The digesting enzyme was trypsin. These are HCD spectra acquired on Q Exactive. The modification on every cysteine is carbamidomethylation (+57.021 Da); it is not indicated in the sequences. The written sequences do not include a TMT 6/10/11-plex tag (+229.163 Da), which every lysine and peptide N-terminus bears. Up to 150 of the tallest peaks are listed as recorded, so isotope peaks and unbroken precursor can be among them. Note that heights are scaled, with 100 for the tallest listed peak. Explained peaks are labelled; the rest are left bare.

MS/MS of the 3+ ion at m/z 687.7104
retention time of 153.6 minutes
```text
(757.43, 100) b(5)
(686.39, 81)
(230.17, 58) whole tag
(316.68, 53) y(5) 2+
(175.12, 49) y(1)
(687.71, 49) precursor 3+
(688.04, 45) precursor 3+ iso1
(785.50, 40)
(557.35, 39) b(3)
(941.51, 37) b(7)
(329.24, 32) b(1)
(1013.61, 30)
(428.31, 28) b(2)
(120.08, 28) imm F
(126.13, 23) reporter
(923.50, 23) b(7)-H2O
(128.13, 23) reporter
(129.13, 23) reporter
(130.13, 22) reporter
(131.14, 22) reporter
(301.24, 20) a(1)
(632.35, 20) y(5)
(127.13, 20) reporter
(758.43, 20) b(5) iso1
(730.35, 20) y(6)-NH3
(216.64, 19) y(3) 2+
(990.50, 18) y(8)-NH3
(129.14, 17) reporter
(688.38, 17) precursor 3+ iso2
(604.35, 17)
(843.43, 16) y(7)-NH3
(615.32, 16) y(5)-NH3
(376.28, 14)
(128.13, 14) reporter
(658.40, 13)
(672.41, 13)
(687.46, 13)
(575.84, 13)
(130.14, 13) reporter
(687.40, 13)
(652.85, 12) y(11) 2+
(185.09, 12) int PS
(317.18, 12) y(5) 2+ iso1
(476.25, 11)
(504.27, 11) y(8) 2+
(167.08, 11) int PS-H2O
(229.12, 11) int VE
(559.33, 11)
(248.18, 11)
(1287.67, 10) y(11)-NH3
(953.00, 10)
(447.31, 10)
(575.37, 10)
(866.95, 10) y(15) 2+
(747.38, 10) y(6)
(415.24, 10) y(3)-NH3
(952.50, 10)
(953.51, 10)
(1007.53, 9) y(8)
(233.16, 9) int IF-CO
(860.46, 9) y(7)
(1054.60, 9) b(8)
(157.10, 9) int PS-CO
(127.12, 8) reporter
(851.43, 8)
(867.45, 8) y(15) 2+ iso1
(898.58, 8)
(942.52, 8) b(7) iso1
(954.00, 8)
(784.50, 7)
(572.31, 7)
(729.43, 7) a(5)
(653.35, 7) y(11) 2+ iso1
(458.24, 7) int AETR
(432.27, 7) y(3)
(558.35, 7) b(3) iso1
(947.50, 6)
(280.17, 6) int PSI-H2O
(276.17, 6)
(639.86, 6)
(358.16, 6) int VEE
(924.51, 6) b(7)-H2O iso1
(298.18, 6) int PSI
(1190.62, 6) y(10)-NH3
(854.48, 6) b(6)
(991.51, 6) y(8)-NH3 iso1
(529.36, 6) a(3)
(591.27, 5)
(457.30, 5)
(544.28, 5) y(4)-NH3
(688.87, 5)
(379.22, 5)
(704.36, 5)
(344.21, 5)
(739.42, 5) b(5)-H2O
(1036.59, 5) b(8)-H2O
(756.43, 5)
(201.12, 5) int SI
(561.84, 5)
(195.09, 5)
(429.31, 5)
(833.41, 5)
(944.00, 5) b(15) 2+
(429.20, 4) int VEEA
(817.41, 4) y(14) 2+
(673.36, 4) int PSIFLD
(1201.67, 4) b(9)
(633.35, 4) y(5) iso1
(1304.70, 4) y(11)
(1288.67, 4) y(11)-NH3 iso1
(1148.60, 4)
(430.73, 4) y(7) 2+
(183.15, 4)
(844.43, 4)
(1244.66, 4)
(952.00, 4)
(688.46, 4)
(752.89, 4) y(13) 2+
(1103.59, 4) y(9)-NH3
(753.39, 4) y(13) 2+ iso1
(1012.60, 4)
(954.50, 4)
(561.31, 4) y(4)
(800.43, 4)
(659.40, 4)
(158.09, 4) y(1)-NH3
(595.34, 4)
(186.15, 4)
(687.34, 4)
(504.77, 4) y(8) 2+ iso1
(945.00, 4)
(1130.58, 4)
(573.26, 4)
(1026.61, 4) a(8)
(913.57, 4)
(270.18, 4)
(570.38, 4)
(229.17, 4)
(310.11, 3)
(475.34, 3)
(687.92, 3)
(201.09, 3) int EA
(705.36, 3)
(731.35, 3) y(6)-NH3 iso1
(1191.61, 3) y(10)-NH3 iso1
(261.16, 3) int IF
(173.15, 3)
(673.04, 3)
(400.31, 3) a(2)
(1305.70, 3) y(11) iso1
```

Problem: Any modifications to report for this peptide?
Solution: No modifications to list.

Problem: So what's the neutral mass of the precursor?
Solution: 2060.109 Da [(m/z − 1.00728) × 3].

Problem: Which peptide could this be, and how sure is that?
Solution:
  VVEEAPSIFLDAETRR	99%
Probably mixed in: ISEILLDHGAPIQAK, 3+, precursor 688.41. Ions: y(1) 376.28, y(2) 447.31, b(3) 559.33, y(3) 575.37, b(4) 672.41, y(4) 688.46, y(5) 785.50, b(6) 898.58, y(7) 913.57, b(7) 1013.61